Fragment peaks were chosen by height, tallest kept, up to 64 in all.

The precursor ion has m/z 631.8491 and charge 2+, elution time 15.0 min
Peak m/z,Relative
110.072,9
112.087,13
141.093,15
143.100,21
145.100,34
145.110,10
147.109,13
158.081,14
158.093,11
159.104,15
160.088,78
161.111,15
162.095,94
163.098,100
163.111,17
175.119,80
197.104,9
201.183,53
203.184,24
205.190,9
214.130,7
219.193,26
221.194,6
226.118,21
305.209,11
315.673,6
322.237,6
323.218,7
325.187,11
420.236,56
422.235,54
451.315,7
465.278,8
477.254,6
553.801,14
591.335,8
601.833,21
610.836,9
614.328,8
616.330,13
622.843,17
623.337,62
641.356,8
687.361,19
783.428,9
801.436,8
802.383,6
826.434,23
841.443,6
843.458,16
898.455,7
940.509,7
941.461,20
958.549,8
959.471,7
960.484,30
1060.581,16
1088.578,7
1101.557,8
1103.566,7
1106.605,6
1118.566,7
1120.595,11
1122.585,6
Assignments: 175.12 -> y1 +R, 315.67 -> y5^2, 843.46 -> y7 +GR, 422.24 -> y7^2, 420.24 -> b1 +[+304.2054]-D, 477.25 -> b2 +G, 1088.58 -> b7, 158.09 -> y1-17, 826.43 -> y7-17, 616.33 -> b3-17, 841.44 -> b5-17, 940.51 -> b6-17, 1060.58 -> a7, 622.84 -> precursor-18^2, 623.34 -> precursor-17^2, 325.19 -> int. PQV, 112.09 -> imm. R-17, 305.21 -> cleaved tag
Putative peptide: [+304.2054]-DGRPQVMR (prob. 0.75)
Precursor neutral mass: 1261.684 Da

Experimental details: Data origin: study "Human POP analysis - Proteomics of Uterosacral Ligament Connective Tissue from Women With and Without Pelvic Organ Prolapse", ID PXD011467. The biological material was derived from Homo sapiens. Conditions of this sample: material: uterosacral ligament connective tissue. Protein digestion was performed with trypsin. Instrument | Q Exactive.